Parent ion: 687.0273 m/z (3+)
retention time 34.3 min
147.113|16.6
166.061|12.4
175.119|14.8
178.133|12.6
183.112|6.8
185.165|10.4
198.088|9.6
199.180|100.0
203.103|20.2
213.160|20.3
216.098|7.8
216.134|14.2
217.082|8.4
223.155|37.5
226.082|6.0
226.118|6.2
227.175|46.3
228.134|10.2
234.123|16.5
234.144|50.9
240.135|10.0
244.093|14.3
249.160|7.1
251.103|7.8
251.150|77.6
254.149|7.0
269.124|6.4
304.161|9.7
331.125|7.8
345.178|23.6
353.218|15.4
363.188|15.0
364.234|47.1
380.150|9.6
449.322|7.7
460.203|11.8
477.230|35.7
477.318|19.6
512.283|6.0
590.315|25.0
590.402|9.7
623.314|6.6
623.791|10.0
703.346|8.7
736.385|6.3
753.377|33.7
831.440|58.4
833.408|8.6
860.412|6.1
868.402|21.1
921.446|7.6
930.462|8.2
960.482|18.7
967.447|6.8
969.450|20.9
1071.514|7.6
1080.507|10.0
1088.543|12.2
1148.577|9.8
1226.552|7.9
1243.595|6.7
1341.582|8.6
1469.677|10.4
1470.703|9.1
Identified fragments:
147.113  y1
234.144  y2
363.188  y3
477.230  y4
590.315  y5
753.377  y6
868.402  y7
969.450  y8
1226.552  y10
1341.582  y11
1469.677  y12
860.412  y14(2+)
227.175  b2
477.318  b4
590.402  b5
216.134  y2-H2O
345.178  y3-H2O
460.203  y4-NH3
199.180  a2
449.322  a4
216.098  internal NE-CO
217.082  internal TD
223.155  internal LH-CO
226.082  internal NE-H2O
228.134  internal LN
244.093  internal NE
251.150  internal LH
331.125  internal NES
364.234  internal ILH
Putative peptide: IILHLKDEQTDYLNESK, 0.99
Modified residues: none | Formula: C91H147N23O31 | Error: -1.6 ppm | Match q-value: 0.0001 | From protein: Heat shock protein 90 (MMYC01_207924, A0A175VT02) | Taxon: Madurella mycetomatis | Order not shown by the fragments: E8-Q9

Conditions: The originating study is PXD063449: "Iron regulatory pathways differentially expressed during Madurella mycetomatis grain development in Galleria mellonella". In terms of species, the sample is from Madurella mycetomatis. Recorded for this sample: strain: MM55; material: mycelia; treatment: iron limitation; time: 7 days; medium: iron-deplete yeast nitrogen base with glucose and glutamine, pH 6.5; extract: SDS lysate, FASP tryptic digest. Enzyme used for proteolysis: trypsin. Acquisition: HCD on Q Exactive.